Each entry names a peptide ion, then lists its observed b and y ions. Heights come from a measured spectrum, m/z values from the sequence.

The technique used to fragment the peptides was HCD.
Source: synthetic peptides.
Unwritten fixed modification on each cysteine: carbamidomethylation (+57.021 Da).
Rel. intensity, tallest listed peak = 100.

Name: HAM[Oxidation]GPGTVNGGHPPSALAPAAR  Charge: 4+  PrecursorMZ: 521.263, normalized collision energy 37
* 175.119 -> 32 [y1]
* 178.573 -> 4 [b3++]
* 207.084 -> 4 [b4++]
* 207.627 -> 46 [y4++]
* 209.103 -> 20 [b2]
* 246.156 -> 7 [y2]
* 317.193 -> 20 [y3]
* 334.645 -> 10 [b7++]
* 356.139 -> 7 [b3]
* 413.160 -> 32 [b4]
* 414.246 -> 100 [y4]
* 427.248 -> 13 [y9++]
* 475.775 -> 54 [y10++]
* 485.283 -> 30 [y5]
* 566.751 -> 7 [b12++]
* 567.234 -> 17 [b6]
* 598.367 -> 9 [y6]
* 658.347 -> 14 [y14++]
* 668.282 -> 20 [b7]
* 669.404 -> 6 [y7]
* 707.320 -> 7 [b15++]
* 742.839 -> 9 [b16++]
* 756.436 -> 12 [y8]
* 767.350 -> 5 [b8]
* 853.489 -> 34 [y9]
* 950.542 -> 91 [y10]
* 1132.495 -> 8 [b12]

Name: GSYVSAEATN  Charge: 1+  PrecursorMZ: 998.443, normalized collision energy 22
* 133.061 -> 1 [y1]
* 234.108 -> 9 [y2]
* 305.146 -> 5 [y3]
* 308.124 -> 9 [b3]
* 407.193 -> 18 [b4]
* 434.188 -> 24 [y4]
* 494.225 -> 13 [b5]
* 505.225 -> 24 [y5]
* 565.262 -> 30 [b6]
* 592.257 -> 46 [y6]
* 691.326 -> 16 [y7]
* 694.304 -> 77 [b7]
* 765.341 -> 100 [b8]
* 854.389 -> 6 [y8]
* 866.389 -> 93 [b9]

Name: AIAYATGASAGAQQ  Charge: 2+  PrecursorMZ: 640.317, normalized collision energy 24
* 147.076 -> 100 [y1]
* 185.128 -> 31 [b2]
* 256.166 -> 38 [b3]
* 275.135 -> 35 [y2]
* 346.172 -> 5 [y3]
* 403.194 -> 16 [y4]
* 419.229 -> 18 [b4]
* 474.231 -> 14 [y5]
* 490.266 -> 17 [b5]
* 561.263 -> 32 [y6]
* 591.314 -> 14 [b6]
* 632.300 -> 7 [y7]
* 648.335 -> 10 [b7]
* 689.321 -> 22 [y8]
* 719.372 -> 23 [b8]
* 790.369 -> 29 [y9]
* 806.404 -> 10 [b9]
* 861.406 -> 18 [y10]
* 877.441 -> 6 [b10]
* 934.463 -> 15 [b11]
* 1005.500 -> 17 [b12]
* 1024.469 -> 9 [y11]
* 1095.506 -> 5 [y12]
* 1133.559 -> 16 [b13]